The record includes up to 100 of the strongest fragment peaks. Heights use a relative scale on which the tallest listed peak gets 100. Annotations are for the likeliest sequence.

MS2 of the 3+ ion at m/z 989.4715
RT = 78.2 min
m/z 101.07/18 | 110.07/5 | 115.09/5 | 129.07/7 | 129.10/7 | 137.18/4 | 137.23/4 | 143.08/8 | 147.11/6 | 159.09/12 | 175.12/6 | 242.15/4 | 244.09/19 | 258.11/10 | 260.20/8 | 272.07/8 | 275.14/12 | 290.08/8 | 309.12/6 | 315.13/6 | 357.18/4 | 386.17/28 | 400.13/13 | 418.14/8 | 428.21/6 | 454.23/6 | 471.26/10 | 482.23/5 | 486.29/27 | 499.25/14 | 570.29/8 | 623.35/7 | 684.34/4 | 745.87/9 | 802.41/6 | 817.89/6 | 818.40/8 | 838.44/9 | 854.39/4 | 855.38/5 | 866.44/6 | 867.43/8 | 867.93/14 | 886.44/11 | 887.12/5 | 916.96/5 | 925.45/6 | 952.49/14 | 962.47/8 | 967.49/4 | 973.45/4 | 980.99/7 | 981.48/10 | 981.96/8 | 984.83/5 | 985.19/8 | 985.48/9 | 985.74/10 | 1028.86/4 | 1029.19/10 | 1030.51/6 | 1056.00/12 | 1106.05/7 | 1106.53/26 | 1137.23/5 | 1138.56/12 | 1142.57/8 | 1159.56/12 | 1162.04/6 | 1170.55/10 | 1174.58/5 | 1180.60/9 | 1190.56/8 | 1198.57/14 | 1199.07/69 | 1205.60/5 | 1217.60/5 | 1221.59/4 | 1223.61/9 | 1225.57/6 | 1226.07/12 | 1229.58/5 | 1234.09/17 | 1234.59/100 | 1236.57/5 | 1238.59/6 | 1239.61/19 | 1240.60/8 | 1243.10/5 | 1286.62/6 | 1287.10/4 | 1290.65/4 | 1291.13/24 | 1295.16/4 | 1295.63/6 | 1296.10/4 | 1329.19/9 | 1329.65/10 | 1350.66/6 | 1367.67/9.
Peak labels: 175.12 [y1] | 818.40 [y14++] | 867.93 [y15++] | 925.45 [y16++] | 1056.00 [y18++] | 1106.53 [y19++] | 1170.55 [y20++] | 1199.07 [y21++] | 1234.59 [y22++] | 1291.13 [y23++] | 143.08 [b2] | 258.11 [b3] | 386.17 [b4] | 499.25 [b5] | 570.29 [b6] | 973.45 [y17-H2O++] | 1162.04 [y20-NH3++] | 1190.56 [y21-NH3++] | 1225.57 [y22-H2O++] | 1226.07 [y22-NH3++] | 482.23 [b5-NH3] | 985.48 [b10-H2O] | 115.09 [a2] | 242.15 [internal IAG] | 101.07 [imm Q]
Likeliest peptide: AADQIAGQTFNDVGRFDEEEGVVN[Deamidated]VER (confidence 75%) / AADQIAGQTFN[Deamidated]DVGRFDEEEGVVNVER (confidence 10%) / none of these (confidence 15%)

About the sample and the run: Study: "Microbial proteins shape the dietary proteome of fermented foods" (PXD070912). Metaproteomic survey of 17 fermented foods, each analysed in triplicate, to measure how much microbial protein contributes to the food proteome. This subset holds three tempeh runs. Recorded for this sample: material: tempeh; extract: SDS lysate, S-Trap tryptic peptides. The protease here was trypsin. Instrument: Orbitrap Exploris 480; fragmentation: HCD.